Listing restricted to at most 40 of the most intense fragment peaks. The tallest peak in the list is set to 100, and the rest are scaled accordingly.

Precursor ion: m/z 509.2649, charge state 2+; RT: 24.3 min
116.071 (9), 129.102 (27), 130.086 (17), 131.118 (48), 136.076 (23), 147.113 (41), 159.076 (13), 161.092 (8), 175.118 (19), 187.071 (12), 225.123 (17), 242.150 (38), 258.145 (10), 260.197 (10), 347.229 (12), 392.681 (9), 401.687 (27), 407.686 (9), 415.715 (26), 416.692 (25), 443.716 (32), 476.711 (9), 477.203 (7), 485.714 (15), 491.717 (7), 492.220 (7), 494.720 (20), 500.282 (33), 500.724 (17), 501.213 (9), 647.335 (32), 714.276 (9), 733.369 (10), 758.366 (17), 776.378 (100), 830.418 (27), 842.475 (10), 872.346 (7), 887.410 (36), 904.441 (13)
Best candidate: LQEGNESLK, 0.99
Molecular formula: C42H72N12O17; Precursor error: +1.4 ppm; Bond coverage: 6 of 8; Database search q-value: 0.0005; Measured neutral mass: 1016.515 Da
Peak identities:
129.102,y1-H2O
130.086,y1-NH3
147.113,y1
159.076,internal EG-CO
187.071,internal EG
225.123,b2-NH3
242.150,b2
260.197,y2
347.229,y3
443.716,y8-H2O(2+)
647.335,y6
758.366,y7-H2O
776.378,y7
887.410,y8-NH3
904.441,y8

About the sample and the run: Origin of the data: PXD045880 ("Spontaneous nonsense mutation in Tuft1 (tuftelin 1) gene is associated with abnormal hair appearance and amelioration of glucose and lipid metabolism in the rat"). Taxonomy: Rattus norvegicus. Conditions of this sample: strain: BXH6 recombinant inbred; material: liver; genotype: wild type. The proteins were cleaved with trypsin. Spectra from Orbitrap Exploris 480, fragmentation method HCD.